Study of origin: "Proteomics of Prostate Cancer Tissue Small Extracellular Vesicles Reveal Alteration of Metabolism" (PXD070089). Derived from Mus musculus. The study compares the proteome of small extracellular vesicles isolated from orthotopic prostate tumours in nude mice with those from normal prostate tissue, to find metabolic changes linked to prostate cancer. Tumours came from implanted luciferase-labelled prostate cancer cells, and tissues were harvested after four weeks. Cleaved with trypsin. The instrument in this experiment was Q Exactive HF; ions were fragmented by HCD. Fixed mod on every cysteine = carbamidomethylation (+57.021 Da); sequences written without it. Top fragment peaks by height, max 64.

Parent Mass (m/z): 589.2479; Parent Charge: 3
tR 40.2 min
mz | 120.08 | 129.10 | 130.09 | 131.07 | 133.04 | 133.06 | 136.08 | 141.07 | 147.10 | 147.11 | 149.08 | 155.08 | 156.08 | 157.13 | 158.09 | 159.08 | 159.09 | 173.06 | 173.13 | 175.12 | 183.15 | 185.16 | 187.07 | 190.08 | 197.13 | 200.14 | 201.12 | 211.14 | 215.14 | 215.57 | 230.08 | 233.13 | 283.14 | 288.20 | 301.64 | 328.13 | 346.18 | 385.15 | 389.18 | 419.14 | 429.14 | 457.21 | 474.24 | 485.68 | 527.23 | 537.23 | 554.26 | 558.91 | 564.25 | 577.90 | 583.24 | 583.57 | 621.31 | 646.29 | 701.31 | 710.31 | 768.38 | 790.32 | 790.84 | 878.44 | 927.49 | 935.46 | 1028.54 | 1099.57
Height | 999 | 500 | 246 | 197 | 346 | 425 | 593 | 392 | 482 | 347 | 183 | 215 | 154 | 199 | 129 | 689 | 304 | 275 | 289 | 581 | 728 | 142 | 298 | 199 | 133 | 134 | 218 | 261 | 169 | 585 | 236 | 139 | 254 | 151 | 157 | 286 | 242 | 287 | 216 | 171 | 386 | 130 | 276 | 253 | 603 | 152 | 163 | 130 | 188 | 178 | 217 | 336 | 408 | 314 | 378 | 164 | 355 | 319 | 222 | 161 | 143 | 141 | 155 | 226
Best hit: GECQSEGVLFFQGNR + a calcium ion in place of two protons (+37.947 Da) (site open)
Probability: 90%
Identified fragments:
175.12 → y1
346.18 → y3
474.24 → y4
621.31 → y5
768.38 → y6
646.29 → y11^2
710.31 → y12^2
790.32 → y13^2
527.23 → y13^3
187.07 → b2
158.09 → y1-17
701.31 → y12-18^2
159.08 → a2
583.24 → prec-18^3
583.57 → prec-17^3
120.08 → immonium F
133.04 → immonium C(cam)